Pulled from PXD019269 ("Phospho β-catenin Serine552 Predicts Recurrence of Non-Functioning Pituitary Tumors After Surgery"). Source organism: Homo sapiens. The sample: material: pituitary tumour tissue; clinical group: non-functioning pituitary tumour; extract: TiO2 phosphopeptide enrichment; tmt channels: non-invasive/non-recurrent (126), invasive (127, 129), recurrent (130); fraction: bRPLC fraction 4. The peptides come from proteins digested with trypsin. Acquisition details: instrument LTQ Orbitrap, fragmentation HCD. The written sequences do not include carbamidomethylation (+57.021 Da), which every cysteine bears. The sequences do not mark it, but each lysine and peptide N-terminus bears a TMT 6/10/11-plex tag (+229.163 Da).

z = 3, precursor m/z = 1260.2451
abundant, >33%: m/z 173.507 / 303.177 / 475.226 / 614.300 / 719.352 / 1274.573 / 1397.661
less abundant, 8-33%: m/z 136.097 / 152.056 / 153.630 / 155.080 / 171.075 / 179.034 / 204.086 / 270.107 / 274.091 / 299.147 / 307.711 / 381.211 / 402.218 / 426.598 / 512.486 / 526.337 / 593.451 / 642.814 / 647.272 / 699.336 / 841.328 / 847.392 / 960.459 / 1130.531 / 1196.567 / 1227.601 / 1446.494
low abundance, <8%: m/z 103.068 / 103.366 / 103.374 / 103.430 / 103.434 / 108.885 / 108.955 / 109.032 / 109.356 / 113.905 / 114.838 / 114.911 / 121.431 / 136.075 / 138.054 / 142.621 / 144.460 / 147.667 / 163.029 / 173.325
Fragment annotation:
303.177	y2
475.226	y4
719.352	b5
1397.661	y14
1274.573	b11
614.300	y12++
1130.531	y11
270.107	int. PGD
699.336	y14++
647.272	y6
1227.601	y12
847.392	y8
960.459	b8
642.814	y13++
402.218	b2
155.080	int. PG
171.075	int. P(ox)G
1196.567	y25++
381.211	int. PGLP(ox)
Interpretation: GDP(ox)GFP(ox)GAQGEP(ox)GSQGEPGDPGLP(ox)GPP(ox)GLSIGDGDQR
Reliability: speculative, 15%
Alternative assignments: GDP(ox)GFP(ox)GAQGEPGSQGEP(ox)GDPGLP(ox)GPP(ox)GLSIGDGDQR (speculative, 10%); GDP(ox)GFP(ox)GAQGEPGSQGEPGDP(ox)GLP(ox)GPP(ox)GLSIGDGDQR (speculative, 10%)
The fragments leave the site open.